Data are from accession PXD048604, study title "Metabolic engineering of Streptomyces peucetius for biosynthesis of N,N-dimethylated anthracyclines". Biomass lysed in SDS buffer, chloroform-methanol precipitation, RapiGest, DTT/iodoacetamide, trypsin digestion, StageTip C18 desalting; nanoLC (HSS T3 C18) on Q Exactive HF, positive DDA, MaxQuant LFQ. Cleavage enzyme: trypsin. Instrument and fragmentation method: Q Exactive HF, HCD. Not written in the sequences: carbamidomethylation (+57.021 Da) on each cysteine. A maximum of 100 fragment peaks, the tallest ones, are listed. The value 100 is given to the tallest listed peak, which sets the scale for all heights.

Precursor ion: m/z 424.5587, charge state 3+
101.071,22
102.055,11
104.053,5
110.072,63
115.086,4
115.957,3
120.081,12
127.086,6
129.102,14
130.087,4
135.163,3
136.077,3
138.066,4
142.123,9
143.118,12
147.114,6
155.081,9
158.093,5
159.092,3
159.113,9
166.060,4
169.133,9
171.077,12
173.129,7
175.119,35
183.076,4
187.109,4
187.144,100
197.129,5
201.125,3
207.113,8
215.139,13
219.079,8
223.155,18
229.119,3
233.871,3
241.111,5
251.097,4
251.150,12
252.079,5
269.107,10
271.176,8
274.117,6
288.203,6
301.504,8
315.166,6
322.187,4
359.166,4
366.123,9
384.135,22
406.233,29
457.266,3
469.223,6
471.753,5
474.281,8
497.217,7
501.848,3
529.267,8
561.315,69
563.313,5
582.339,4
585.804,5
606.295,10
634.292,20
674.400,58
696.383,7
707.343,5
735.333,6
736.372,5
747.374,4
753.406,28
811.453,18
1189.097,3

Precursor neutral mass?
The calculation (m/z − 1.00728) × 3 returns 1270.654 Da.

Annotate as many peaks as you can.
m/z 175.119: y1 +R
m/z 288.203: y2 +L
m/z 474.281: y3 +W
m/z 561.315: y4 +S
m/z 674.400: y5 +I
m/z 811.453: y6 +H
m/z 406.233: y6^2
m/z 471.753: y7^2 +M
m/z 529.267: y8^2 +D
m/z 585.804: y9^2 +L
m/z 215.139: b2 +TL
m/z 158.093: y1-NH3
m/z 271.176: y2-NH3
m/z 197.129: b2-H2O
m/z 187.144: a2
m/z 173.129: int IS-CO
m/z 201.125: int IS
m/z 223.155: int HI-CO
m/z 229.119: int LD
m/z 241.111: int MH-CO
m/z 251.150: int HI
m/z 269.107: int MH
m/z 274.117: int SW
m/z 384.135: int DMH
m/z 469.223: int MHIS
m/z 497.217: int LDMH
m/z 104.053: imm M
m/z 110.072: imm H
m/z 159.092: imm W

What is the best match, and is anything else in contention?
TLDMHISWLR (0.99)

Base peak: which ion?
At m/z 187.144 the ion is a2, which denotes the first 2 residues (TL), charge 1+, minus CO.

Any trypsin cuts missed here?
None.

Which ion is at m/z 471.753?
m/z 471.753 is y7^2: the last 7 residues (MHISWLR), charge 2+.

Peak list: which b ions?
b2.